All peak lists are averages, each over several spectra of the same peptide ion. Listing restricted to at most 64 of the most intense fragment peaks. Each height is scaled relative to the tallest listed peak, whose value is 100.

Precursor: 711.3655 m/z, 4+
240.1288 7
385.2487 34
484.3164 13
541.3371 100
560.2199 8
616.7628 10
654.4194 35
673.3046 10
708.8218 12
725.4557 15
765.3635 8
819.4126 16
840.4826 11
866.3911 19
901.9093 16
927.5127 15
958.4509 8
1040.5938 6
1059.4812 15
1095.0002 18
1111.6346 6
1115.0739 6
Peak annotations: 541.3371 (y(5)); 654.4194 (y(6)); 385.2487 (y(3)); 866.3911 (b(16)++); 1095.0002 (b(21)++); 901.9093 (b(17)++); 819.4126 (y(23)+++); 927.5127 (y(9)); 725.4557 (y(7)); 1059.4812 (b(20)++); 484.3164 (y(4)); 840.4826 (y(8)); 958.4509 (b(18)++); 240.1288 (b(3)-H2O); 1111.6346 (y(11)); 1040.5938 (y(10))
Suggested sequence: ASVEPMGEESDHVHIIALSDALGVPIR
Confidence: very likely, 90%
Mods: none
Chemical formula: C123H200N34O41S
Matched intensity: 86%
Backbone bonds with an ion: 10 of 26
Order not shown by the fragments: A1-E4, P5-I16, P25-R27

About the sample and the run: Source organism: Zea mays. Fragmentation method: CID.